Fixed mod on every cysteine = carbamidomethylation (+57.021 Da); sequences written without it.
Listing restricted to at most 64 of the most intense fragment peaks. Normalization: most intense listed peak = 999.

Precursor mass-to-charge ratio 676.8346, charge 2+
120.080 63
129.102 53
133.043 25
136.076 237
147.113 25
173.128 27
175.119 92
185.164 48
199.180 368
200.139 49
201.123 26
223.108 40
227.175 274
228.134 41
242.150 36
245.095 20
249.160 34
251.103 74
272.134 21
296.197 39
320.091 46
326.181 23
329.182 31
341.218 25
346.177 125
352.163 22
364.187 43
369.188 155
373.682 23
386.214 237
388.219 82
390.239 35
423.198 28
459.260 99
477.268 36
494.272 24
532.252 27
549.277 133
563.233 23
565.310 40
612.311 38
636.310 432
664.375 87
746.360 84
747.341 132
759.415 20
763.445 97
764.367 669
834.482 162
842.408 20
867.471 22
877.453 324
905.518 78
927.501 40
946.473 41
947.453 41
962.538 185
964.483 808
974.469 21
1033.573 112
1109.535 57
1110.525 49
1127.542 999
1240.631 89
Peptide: GDM[Oxidation]AGAAVVAATFR
Probability: 90%
Chemical formula: C57H93N17O19S
Theoretical neutral mass: 1351.6554 Da
Mass error: -0.6 ppm
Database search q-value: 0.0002
Observed mass: 1351.655 Da
Order not fixed by the main ion series: G1-M3, A11-F13
Annotated peaks:
120.080 63 imm. F
129.102 53 ?
133.043 25 ?
136.076 237 ?
147.113 25 ?
173.128 27 ?
175.119 92 y(1)
185.164 48 ?
199.180 368 ?
200.139 49 ?
201.123 26 ?
223.108 40 ?
227.175 274 ?
228.134 41 ?
242.150 36 ?
245.095 20 ?
249.160 34 ?
251.103 74 ?
272.134 21 ?
296.197 39 ?
320.091 46 b(3)
326.181 23 ?
329.182 31 ?
341.218 25 ?
346.177 125 ?
352.163 22 ?
364.187 43 ?
369.188 155 ?
373.682 23 ?
386.214 237 ?
388.219 82 ?
390.239 35 ?
423.198 28 ?
459.260 99 ?
477.268 36 ?
494.272 24 y(4)
532.252 27 ?
549.277 133 ?
563.233 23 ?
565.310 40 y(5)
612.311 38 ?
636.310 432 ?
664.375 87 y(6)
746.360 84 ?
747.341 132 ?
759.415 20 ?
763.445 97 y(7)
764.367 669 ?
834.482 162 y(8)
842.408 20 ?
867.471 22 ?
877.453 324 ?
905.518 78 y(9)
927.501 40 ?
946.473 41 ?
947.453 41 ?
962.538 185 y(10)
964.483 808 ?
974.469 21 ?
1033.573 112 y(11)
1109.535 57 ?
1110.525 49 ?
1127.542 999 ?
1240.631 89 ?
Probable second peptide in the scan: LLYSIQSYPNR, 2+, precursor 677.36. Ions: b(2) = 227.175 | y(3) = 386.214 | b(3) = 390.239 | b(4) = 477.268 | y(4) = 549.277 | y(5) = 636.310 | y(6) = 764.367 | y(7) = 877.453 | y(8) = 964.483 | y(9) = 1127.542 | y(10) = 1240.631

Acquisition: Sample conditions: organism: Cuerna striata; material: spermatostyles (pooled from several males); extract: SDS-PAGE gel slice, in-gel tryptic digest; fraction: gel slice 2. Protease used: trypsin. Acquisition was done on Orbitrap Fusion Lumos.